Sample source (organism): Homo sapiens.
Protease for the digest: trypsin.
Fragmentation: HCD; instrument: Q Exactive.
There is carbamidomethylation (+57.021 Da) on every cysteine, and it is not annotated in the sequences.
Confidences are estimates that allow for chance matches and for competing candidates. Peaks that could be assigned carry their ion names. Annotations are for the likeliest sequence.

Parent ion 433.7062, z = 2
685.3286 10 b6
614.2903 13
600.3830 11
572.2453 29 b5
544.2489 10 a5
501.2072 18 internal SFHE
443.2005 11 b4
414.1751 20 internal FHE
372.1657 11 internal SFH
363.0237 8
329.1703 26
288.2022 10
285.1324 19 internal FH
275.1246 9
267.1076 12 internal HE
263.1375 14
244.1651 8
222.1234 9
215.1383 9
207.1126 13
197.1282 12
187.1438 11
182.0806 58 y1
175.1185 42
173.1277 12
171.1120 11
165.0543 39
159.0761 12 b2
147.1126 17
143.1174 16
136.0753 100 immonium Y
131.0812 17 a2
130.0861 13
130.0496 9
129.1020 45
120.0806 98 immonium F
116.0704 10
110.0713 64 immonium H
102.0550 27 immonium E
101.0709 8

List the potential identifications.
ASFHELY - probable, 90%

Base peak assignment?
What appears at m/z 136.0753 is immonium Y, namely the immonium ion of tyrosine.

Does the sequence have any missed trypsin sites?
Zero.

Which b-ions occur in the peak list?
b2, b4, b5 and b6.